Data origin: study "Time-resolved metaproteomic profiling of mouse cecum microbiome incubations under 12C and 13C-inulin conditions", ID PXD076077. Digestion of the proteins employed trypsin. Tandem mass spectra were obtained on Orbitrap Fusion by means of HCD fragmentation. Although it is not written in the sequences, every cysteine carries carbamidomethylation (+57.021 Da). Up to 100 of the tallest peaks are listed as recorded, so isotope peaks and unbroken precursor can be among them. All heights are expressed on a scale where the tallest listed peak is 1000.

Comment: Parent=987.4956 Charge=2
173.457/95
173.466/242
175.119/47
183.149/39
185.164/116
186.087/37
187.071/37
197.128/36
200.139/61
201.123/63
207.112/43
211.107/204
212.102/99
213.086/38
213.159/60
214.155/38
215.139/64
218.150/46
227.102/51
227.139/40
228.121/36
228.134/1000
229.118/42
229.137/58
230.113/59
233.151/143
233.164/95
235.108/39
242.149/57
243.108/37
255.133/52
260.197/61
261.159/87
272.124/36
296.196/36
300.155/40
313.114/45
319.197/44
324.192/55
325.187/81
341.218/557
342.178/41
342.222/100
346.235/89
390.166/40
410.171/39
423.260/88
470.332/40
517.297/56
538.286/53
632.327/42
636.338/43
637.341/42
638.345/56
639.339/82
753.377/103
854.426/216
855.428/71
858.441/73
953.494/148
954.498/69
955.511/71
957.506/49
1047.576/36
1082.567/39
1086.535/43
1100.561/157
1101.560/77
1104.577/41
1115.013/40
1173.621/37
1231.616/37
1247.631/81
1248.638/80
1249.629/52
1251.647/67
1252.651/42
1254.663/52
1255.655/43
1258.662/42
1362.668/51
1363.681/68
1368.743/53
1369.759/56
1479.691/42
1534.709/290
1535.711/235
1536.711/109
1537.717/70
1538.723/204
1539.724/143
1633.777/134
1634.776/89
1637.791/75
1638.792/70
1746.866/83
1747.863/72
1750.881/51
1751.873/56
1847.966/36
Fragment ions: b2 228.134; b3 341.218; y13 1534.709; y13 13C 1535.711; y7 854.426; b2-NH3 211.107; y9 1100.561; y8 953.494; y14 1633.777; LV-CO internal 185.164; y13 13C2 1536.711; y6 753.377; b3 13C 342.222; y14 13C 1634.776; y3 423.260; y15 1746.866; y5 639.339; y10 1247.631; y10 13C 1248.638; y9 13C 1101.560; y15 13C 1747.863; y7 13C 855.428; y13 13C3 1537.717; y8 13C 954.498; y11 13C 1363.681; VT internal 201.123; a2 200.139; y2 260.197; LV internal 213.159; b2 13C 229.137; QL internal 242.149; b3-NH3 324.192; y4 538.286; y11 1362.668; DFF internal 410.171; QL-CO internal 214.155; VGD internal 272.124
ID: VQLVGDDFFVTNTDYLK
ID confidence: almost certain
Modified residues: none
Molecular formula: C91H136N20O29
Calculated monoisotopic mass: 1972.9782 Da
Cleavages seen: 13 of 16
Order not shown by the fragments: V1-Q2, G5-D6, L16-K17